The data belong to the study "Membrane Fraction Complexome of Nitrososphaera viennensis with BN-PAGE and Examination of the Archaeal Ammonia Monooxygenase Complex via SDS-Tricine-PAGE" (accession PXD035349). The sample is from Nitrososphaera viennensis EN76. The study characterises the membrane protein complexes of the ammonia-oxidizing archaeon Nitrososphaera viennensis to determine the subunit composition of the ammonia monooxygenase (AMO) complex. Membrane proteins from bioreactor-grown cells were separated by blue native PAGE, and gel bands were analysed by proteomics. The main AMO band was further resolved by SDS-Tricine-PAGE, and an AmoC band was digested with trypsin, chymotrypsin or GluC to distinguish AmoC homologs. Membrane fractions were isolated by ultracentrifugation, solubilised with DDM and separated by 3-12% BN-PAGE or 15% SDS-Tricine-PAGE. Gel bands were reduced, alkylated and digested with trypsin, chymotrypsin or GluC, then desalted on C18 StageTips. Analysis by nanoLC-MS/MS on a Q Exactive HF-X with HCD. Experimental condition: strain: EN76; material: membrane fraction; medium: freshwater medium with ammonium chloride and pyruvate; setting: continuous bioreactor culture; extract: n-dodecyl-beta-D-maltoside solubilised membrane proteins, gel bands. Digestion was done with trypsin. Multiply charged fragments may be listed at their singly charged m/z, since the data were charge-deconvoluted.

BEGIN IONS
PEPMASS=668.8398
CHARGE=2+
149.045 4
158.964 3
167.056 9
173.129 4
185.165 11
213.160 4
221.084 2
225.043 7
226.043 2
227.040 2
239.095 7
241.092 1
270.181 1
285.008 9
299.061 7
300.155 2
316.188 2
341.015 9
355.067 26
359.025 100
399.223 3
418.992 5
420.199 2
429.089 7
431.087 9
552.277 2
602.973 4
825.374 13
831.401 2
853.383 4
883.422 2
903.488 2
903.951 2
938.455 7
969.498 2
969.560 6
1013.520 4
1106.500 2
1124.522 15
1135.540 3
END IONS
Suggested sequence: VIGEIGTDGANYK
Probability: 90%
Lower-ranked matches: none in contention
PTMs: none | Monoisotopic mass: 1335.6670 Da | Intensity explained: 19% | Protein match: 3-isopropylmalate dehydratase large subunit (leuC2, A0A060HQ52) | Position in protein: 236-248 | Protein's organism: Nitrososphaera viennensis
Labelled peaks:
* 185.165 = a2
* 213.160 = b2
* 270.181 = b3
* 399.223 = b4
* 552.277 = y5
* 825.374 = y8
* 938.455 = y9
* 1106.500 = y11-H2O
* 1124.522 = y11